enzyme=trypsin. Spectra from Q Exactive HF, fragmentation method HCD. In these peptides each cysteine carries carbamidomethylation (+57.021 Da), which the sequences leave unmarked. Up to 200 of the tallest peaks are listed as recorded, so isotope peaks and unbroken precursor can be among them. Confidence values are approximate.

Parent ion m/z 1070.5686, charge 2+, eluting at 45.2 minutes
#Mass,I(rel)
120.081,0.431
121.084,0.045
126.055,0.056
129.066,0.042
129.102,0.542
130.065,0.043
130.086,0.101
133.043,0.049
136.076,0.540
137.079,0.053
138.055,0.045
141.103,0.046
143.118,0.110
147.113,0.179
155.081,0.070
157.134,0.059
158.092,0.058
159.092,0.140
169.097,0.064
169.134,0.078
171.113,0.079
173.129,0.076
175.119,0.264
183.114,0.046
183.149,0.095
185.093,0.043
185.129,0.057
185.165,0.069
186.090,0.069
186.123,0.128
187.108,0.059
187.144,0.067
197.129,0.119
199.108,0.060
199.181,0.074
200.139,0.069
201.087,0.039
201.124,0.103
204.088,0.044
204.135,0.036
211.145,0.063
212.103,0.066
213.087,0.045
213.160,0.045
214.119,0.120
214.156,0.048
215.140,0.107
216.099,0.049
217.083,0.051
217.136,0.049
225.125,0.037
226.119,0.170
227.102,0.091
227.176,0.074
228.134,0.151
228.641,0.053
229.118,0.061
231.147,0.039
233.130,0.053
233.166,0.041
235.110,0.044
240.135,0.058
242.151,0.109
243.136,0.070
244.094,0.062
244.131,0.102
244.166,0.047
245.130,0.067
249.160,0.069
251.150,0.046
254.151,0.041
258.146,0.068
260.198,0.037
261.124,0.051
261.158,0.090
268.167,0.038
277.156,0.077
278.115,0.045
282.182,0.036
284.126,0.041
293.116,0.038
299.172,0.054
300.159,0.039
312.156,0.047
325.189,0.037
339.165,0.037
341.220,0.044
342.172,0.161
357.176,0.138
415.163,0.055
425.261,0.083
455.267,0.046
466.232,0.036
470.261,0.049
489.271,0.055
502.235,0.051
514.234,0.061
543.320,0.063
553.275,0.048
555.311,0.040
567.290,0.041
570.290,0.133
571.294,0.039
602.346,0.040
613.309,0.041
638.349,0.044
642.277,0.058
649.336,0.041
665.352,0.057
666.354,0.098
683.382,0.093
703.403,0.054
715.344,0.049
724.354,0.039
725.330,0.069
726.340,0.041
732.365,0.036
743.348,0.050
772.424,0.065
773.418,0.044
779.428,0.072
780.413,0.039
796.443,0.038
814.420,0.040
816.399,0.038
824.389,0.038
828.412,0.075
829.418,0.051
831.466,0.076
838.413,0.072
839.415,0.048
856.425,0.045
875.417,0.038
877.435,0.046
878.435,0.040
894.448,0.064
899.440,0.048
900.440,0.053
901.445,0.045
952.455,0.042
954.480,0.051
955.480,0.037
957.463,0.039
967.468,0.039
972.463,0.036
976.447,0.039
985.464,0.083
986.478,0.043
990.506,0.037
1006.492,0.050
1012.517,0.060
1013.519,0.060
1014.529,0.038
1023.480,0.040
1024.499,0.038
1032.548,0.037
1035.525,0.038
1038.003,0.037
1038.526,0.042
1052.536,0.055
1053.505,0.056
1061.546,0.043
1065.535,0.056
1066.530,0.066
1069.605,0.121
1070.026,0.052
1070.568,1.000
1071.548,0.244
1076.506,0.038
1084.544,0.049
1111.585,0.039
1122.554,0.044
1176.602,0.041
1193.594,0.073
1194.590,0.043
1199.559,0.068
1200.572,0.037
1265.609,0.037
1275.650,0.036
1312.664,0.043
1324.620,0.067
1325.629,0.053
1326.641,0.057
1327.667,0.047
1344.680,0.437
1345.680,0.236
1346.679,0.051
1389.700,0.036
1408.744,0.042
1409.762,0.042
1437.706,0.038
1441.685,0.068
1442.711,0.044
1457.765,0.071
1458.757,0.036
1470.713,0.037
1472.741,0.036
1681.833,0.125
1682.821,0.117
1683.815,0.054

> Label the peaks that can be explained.
147.113 y1 | 261.158 y2 | 489.271 y4 | 602.346 y5 | 703.403 y6 | 831.466 y7 | 1176.602 y10 | 1344.680 y12 | 1457.765 y13 | 214.119 b2 | 342.172 b3 | 455.267 b4 | 570.290 b5 | 683.382 b6 | 129.102 y1-H2O | 130.086 y1-NH3 | 244.131 y2-NH3 | 814.420 y7-NH3 | 1327.667 y12-NH3 | 665.352 b6-H2O | 666.354 b6-NH3 | 779.428 b7-NH3 | 1061.546 b10-H2O | 1193.594 b11-NH3 | 186.123 a2 | 1070.568 prec^2 | 282.182 int. IPA | 284.126 int. PAD | 341.220 int. VQL | 357.176 int. QLD | 415.163 int. PADM | 470.261 int. QLDL | 514.234 int. PADMV | 571.294 b5 M+1 | 1194.590 b11-NH3 M+1 | 1345.680 y12 M+1 | 1346.679 y12 M+2 | 1458.757 y13 M+1

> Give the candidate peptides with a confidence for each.
NVQLDLIPADMVQTIEVNK [high]